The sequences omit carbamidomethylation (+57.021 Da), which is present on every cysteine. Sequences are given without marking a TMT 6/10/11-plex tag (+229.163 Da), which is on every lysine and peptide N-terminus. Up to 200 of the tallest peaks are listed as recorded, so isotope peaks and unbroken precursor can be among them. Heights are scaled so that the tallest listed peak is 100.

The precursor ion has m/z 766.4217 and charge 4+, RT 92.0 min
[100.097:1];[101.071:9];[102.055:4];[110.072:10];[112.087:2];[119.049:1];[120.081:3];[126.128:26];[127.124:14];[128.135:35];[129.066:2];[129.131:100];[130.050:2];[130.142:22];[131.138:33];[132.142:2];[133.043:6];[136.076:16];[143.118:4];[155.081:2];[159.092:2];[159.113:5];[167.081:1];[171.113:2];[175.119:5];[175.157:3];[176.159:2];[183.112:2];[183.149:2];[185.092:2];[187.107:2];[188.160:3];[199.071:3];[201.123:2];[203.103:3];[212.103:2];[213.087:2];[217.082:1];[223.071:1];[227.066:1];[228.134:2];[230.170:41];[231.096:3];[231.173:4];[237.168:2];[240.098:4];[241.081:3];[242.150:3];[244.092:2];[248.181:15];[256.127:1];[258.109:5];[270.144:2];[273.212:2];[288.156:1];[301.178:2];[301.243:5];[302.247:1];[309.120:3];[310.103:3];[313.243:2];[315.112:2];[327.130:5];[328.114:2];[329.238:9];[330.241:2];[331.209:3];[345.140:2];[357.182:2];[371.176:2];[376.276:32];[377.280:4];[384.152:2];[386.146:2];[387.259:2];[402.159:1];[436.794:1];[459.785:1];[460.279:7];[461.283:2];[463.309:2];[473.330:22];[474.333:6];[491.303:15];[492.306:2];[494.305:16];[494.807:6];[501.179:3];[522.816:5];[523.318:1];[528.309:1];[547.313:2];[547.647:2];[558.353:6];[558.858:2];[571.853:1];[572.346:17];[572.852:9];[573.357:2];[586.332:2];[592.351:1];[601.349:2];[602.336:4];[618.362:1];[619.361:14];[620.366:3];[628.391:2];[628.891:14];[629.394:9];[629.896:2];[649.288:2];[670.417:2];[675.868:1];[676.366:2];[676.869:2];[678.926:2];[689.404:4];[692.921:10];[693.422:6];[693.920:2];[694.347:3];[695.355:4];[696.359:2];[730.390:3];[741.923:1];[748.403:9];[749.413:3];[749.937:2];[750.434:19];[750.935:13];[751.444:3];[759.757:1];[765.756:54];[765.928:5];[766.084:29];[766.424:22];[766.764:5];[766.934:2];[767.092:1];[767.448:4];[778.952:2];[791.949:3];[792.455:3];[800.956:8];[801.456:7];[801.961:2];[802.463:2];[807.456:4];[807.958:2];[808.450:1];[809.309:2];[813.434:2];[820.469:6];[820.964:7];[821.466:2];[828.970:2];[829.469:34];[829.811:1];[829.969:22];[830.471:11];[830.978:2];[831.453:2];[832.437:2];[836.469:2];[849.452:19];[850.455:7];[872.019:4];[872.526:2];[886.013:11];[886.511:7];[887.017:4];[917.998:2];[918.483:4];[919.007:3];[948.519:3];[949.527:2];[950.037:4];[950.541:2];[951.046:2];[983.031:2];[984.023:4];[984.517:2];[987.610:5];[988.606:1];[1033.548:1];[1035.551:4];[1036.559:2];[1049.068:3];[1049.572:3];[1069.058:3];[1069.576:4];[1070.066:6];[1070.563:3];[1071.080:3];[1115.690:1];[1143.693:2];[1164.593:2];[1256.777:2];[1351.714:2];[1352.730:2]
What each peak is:
  101.071 immonium Q
  102.055 immonium E
  126.128 reporter
  127.124 reporter
  128.135 reporter
  129.131 reporter
  130.142 reporter
  131.138 reporter
  132.142 reporter iso1
  143.118 internal GI-CO
  159.092 immonium W
  159.113 internal SV-CO
  171.113 internal GI
  183.112 internal VT-H2O
  187.107 internal SV
  199.071 internal DT-H2O
  201.123 internal VT
  203.103 internal TE-CO
  213.087 internal TE-H2O
  217.082 internal DT
  230.170 cleaved tag
  231.096 internal TE
  231.173 cleaved tag iso1
  240.098 internal QE-H2O
  242.150 internal IQ
  244.092 internal QD
  258.109 internal QE
  270.144 internal SVT-H2O
  288.156 internal SVT
  301.178 y3-H2O^2
  327.130 internal QDT-H2O
  345.140 internal QDT
  376.276 y1
  377.280 y1 iso1
  387.259 b2^2
  402.159 internal QDTG
  436.794 b3^2
  491.303 y2
  492.306 y2 iso1
  494.305 b4^2
  494.807 b4^2 iso1
  522.816 b5^2
  523.318 b5^2 iso1
  572.346 b6^2
  572.852 b6^2 iso1
  573.357 b6^2 iso2
  601.349 y3-H2O
  602.336 y3-NH3
  619.361 y3
  620.366 y3 iso1
  628.891 b7^2
  629.394 b7^2 iso1
  629.896 b7^2 iso2
  692.921 b8^2
  693.422 b8^2 iso1
  693.920 b8^2 iso2
  730.390 y4-H2O
  741.923 b9-NH3^2
  748.403 y4
  749.413 y4 iso1
  750.434 b9^2
  750.935 b9^2 iso1
  766.424 precursor^4
  791.949 b10-H2O^2
  792.455 b10-H2O^2 iso1
  800.956 b10^2
  801.456 b10^2 iso1
  801.961 b10^2 iso2
  802.463 b10^2 iso3
  820.469 b11-H2O^2
  820.964 b11-H2O^2 iso1
  821.466 b11-H2O^2 iso2
  829.469 b11^2
  829.969 b11^2 iso1
  830.471 b11^2 iso2
  830.978 b11^2 iso3
  849.452 y5
  850.455 y5 iso1
  886.013 b12^2
  886.511 b12^2 iso1
  887.017 b12^2 iso2
  948.519 y6
  949.527 y6 iso1
  950.037 b13^2
  950.541 b13^2 iso1
  951.046 b13^2 iso2
  987.610 b4
  988.606 b4 iso1
  1035.551 y7
  1036.559 y7 iso1
  1049.068 b15-H2O^2
  1049.572 b15-H2O^2 iso1
  1115.690 a6
  1143.693 b6
  1164.593 y8
  1256.777 b7
Call: WKVDGVIQDTGIQESVTEQDK (firm)
Mods: only the fixed ones; Molecular formula: C126[13C]12H223N30[15N]3O44; Precursor mass error: +1.2 ppm; Matched intensity: 67%; Bonds covered: 19 of 20; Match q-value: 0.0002; Neutral mass: 3061.658 Da

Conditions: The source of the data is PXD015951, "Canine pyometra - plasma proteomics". Species sampled: Canis lupus familiaris. Sample conditions: material: blood plasma. Enzyme: trypsin. Spectra were acquired on Q Exactive Plus.